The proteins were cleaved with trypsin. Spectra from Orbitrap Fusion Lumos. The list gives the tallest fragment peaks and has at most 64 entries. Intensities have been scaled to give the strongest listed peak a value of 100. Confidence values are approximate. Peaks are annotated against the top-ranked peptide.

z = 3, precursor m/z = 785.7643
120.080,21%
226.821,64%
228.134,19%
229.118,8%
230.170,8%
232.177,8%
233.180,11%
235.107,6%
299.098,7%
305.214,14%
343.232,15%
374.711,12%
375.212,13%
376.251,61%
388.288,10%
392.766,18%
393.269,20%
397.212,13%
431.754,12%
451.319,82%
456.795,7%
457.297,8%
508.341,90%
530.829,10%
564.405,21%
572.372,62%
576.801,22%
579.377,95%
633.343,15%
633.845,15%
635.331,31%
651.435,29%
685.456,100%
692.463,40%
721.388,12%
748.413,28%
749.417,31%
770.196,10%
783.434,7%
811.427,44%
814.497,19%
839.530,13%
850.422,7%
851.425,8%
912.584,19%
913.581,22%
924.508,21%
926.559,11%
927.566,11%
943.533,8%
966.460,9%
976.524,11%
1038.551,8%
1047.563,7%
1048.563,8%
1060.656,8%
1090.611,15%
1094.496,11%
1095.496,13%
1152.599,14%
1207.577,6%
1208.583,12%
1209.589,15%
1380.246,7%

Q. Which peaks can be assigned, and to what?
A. y1 (451.319) | y2 (564.405) | y3 (651.435) | y4 (814.497) | y5 (943.533) | y6 (1090.611) | b5 (811.427) | b6 (924.508) | b7 (1038.551) | b8 (1152.599) | a5 (783.434) | imm F (120.080) | tag ion (305.214)

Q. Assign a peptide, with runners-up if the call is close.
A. [TMTpro]-GYGTQINNIFEYSLK[TMTpro]
Confidence: 0.99